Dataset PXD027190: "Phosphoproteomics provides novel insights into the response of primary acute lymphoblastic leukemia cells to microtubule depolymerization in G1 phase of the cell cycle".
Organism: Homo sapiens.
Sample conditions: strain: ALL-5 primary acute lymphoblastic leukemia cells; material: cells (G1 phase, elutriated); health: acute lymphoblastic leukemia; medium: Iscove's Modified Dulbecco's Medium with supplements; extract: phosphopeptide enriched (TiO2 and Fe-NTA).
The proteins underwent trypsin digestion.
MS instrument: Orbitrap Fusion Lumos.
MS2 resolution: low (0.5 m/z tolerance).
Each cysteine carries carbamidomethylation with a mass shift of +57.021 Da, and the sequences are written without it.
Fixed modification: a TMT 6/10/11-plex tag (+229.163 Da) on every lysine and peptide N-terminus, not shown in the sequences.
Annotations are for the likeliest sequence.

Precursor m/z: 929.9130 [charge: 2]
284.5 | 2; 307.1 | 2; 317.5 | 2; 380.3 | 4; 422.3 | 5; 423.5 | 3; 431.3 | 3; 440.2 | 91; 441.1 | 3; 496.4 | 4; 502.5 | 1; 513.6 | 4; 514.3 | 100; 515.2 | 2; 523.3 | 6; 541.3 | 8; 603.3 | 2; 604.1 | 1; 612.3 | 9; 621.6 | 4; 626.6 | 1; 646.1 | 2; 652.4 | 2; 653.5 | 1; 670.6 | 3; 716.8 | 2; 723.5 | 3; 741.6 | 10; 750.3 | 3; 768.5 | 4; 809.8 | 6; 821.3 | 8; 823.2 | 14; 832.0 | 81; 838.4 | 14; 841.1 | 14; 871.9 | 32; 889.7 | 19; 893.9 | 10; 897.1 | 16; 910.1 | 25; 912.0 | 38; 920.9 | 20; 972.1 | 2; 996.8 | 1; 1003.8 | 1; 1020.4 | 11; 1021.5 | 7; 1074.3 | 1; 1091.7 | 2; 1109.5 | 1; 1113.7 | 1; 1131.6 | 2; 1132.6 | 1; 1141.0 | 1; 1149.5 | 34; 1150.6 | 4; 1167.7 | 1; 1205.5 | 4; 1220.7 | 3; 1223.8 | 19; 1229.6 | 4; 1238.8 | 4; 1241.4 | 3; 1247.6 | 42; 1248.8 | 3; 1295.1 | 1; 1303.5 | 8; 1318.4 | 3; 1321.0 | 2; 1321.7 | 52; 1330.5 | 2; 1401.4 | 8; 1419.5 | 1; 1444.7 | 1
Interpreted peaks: 514.3 is b3-H3PO4, 440.2 is y4, 1321.7 is b10-H3PO4, 1247.6 is y11, 1149.5 is y11-H3PO4, 920.9 is parent-H2O 2+, 838.4 is b5, 1020.4 is b7-H2O, 612.3 is b3, 1401.4 is b10-H2O, 523.3 is y5-H3PO4, 422.3 is y4-H2O, 1229.6 is y11-H2O, 431.3 is b2, 441.1 is y4 iso1, 1248.8 is y11 iso1, 723.5 is y7-H3PO4, 750.3 is y6, 515.2 is b3-H3PO4 iso1, 603.3 is y5-H2O, 1330.5 is y12-H3PO4, 652.4 is y6-H3PO4, 1109.5 is b8, 1444.7 is y13-H3PO4
What it could be: {"SNT[Phospho]PESIAET[Phospho]PPAR": "90%"}
PTMs: phosphorylation on T3 and phosphorylation on T10 | Formula: C69[13C]4H122N19[15N]O32P2 | Error: +0.0 ppm | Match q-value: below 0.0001 | Protein: Insulin receptor substrate 2 (IRS2, Q9Y4H2) | Species: Homo sapiens | Measured neutral mass: 1857.811 Da